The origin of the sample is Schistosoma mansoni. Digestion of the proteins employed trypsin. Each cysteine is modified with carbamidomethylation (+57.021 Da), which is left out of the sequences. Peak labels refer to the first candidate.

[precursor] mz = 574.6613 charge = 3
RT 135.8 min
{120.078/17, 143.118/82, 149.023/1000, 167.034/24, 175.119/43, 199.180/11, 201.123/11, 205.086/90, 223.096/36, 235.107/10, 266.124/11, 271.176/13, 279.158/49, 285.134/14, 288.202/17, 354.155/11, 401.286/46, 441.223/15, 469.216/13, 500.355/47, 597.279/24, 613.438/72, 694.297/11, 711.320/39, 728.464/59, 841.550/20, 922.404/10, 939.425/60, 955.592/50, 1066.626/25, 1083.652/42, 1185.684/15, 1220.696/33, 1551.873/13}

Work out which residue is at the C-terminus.
R = arginine.

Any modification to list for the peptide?
The answer is no.

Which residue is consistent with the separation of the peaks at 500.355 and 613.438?
The distance between the peaks is 113.083, which fits the residue mass of leucine or isoleucine (L/I), 113.084.

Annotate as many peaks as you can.
175.12	y1
288.20	y2
401.29	y3
500.36	y4
613.44	y5
728.46	y6
841.55	y7
955.59	y8
1083.65	y9
1551.87	y13
271.18	y2-NH3
1066.63	y9-NH3
143.12	a2
469.22	internal-PSFH
597.28	internal-PSFHQ
711.32	internal-PSFHQN
120.08	Imm-F

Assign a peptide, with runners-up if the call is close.
GIPSFHQNLDLVIIR
Estimated probability: 0.99